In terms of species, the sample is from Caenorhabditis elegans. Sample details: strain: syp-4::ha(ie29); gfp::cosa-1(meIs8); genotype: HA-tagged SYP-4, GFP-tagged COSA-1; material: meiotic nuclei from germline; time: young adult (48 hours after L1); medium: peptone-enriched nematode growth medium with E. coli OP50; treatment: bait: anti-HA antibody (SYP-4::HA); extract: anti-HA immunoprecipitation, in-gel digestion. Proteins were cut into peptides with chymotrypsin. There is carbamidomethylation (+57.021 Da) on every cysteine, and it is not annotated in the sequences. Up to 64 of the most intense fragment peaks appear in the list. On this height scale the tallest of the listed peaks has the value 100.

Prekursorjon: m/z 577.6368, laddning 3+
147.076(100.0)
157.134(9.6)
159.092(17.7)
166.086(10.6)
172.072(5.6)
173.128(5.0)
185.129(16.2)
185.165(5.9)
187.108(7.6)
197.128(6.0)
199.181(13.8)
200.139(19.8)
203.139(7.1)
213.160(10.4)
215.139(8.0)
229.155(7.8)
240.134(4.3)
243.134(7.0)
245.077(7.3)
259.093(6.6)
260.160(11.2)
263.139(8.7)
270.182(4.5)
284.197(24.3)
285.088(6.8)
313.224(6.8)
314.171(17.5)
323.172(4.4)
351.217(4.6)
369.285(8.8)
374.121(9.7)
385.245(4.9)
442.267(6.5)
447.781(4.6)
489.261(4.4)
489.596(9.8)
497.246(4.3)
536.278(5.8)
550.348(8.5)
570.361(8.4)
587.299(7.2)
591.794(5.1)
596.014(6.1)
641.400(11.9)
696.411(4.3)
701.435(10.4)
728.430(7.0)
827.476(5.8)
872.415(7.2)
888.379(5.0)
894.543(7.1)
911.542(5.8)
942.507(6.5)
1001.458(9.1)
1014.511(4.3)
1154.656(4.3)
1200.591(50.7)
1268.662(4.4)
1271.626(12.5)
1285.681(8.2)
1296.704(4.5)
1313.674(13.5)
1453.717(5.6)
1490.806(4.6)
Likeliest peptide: AKIEKAWDEEIASIQ [99%]
Modified residues: none; Calculated mass: 1729.8887 Da; Precursor error: -0.1 ppm; Cleavages seen: 12 of 14; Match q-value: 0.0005; Source protein: NADH dehydrogenase [ubiquinone] 1 beta subcomplex subunit 9 (C16A3.5, Q18036); Observed mass: 1729.889 Da; Order taken from the database: A1-K2, A12-S13
Fragment ions:
- y1, 147.076
- y2, 260.160
- b2, 200.139
- b3, 313.224
- b4, 442.267
- b5, 570.361
- b6, 641.400
- b7, 827.476
- b8, 942.507
- b9^2, 536.278
- b10, 1200.591
- b11, 1313.674
- y2-17, 243.134
- y11-18, 1271.626
- b10-18^2, 591.794
- a11, 1285.681
- internal IA-28, 157.134
- internal IA, 185.129
- internal DE, 245.077
- internal EE, 259.093
- internal EIA, 314.171
- internal DEE, 374.121
- internal IASI, 385.245
- W immonium, 159.092